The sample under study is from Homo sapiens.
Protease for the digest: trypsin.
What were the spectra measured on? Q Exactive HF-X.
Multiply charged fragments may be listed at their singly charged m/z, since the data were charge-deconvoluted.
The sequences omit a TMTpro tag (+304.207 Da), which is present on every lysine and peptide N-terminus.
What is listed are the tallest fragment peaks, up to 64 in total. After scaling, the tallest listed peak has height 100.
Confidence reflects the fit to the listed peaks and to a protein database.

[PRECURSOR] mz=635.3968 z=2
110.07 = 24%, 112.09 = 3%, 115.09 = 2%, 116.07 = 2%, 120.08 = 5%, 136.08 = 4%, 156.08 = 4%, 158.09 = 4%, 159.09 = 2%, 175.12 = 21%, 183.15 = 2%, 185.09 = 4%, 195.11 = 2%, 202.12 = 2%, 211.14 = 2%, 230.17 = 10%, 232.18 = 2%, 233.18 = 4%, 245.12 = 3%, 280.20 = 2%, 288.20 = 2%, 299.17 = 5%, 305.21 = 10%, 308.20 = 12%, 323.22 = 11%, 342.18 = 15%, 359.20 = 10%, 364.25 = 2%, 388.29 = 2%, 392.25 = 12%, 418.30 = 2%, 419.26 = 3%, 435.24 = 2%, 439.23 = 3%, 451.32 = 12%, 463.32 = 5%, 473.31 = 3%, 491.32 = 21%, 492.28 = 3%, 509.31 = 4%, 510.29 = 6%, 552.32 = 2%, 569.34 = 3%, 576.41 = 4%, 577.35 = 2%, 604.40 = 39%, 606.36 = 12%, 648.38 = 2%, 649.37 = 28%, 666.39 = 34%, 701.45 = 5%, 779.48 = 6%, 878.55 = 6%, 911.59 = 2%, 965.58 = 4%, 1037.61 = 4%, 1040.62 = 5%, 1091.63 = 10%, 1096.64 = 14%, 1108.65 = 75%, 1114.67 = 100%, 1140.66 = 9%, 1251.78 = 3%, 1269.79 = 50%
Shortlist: {"SVIPPLPSR": 0.99}
Modifications: only the fixed ones | Calculated mass: 1268.7777 Da | Matched intensity: 46% | Species: Homo sapiens | Precursor neutral mass: 1268.779 Da
Assigned peaks:
110.07 = 24% unassigned, 112.09 = 3% Imm-R-NH3, 115.09 = 2% unassigned, 116.07 = 2% unassigned, 120.08 = 5% unassigned, 136.08 = 4% unassigned, 156.08 = 4% unassigned, 158.09 = 4% y1-NH3, 159.09 = 2% unassigned, 175.12 = 21% y1, 183.15 = 2% unassigned, 185.09 = 4% unassigned, 195.11 = 2% unassigned, 202.12 = 2% unassigned, 211.14 = 2% unassigned, 230.17 = 10% unassigned, 232.18 = 2% unassigned, 233.18 = 4% unassigned, 245.12 = 3% y2-NH3, 280.20 = 2% unassigned, 288.20 = 2% unassigned, 299.17 = 5% unassigned, 305.21 = 10% cleaved tag, 308.20 = 12% int. IPP, 323.22 = 11% unassigned, 342.18 = 15% y3-NH3, 359.20 = 10% y3, 364.25 = 2% a1, 388.29 = 2% unassigned, 392.25 = 12% b1, 418.30 = 2% unassigned, 419.26 = 3% unassigned, 435.24 = 2% unassigned, 439.23 = 3% unassigned, 451.32 = 12% unassigned, 463.32 = 5% a2, 473.31 = 3% b2-H2O, 491.32 = 21% b2, 492.28 = 3% int. PPLPS, 509.31 = 4% unassigned, 510.29 = 6% unassigned, 552.32 = 2% y5-NH3, 569.34 = 3% y5, 576.41 = 4% a3, 577.35 = 2% unassigned, 604.40 = 39% b3, 606.36 = 12% unassigned, 648.38 = 2% y6-H2O, 649.37 = 28% y6-NH3, 666.39 = 34% y6, 701.45 = 5% b4, 779.48 = 6% y7, 878.55 = 6% y8, 911.59 = 2% b6, 965.58 = 4% unassigned, 1037.61 = 4% unassigned, 1040.62 = 5% unassigned, 1091.63 = 10% unassigned, 1096.64 = 14% unassigned, 1108.65 = 75% unassigned, 1114.67 = 100% unassigned, 1140.66 = 9% unassigned, 1251.78 = 3% unassigned, 1269.79 = 50% precursor